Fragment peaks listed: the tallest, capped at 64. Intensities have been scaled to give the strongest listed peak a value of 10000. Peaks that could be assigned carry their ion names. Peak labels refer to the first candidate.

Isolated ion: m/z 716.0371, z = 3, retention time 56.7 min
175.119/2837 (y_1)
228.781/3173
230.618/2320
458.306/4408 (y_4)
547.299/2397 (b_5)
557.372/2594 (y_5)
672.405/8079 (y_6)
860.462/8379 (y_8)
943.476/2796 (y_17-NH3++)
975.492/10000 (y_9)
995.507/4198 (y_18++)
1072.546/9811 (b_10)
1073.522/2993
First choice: GVSFRIPGEEVDGMDVIAVR (0.90)
Modified residues: none | Monoisotopic mass: 2145.0888 Da | Explained intensity: 87% | Cleavages seen: 9 of 19 | Protein match: Pyruvate dehydrogenase E1 component subunit alpha (pdhA, A0A0H3C8U6) | Protein positions: 215-234 | Taxon: Caulobacter vibrioides | Observed mass: 2145.089 Da | Residues whose order the peaks leave open: G1-V2, S3-R5, I6-E10, G13-M14, I17-V19

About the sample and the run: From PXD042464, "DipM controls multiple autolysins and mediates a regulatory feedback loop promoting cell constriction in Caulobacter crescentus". Source organism: Caulobacter vibrioides. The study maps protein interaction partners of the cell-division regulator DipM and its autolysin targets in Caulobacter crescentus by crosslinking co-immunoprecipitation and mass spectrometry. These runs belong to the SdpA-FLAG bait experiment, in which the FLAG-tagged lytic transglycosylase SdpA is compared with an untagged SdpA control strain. Experimental condition: strain: NA1000 derivative; material: cells; extract: anti-FLAG co-immunoprecipitation after formaldehyde crosslinking. Proteins were proteolysed with trypsin. Precursors were fragmented using HCD; instrument: Q Exactive Plus.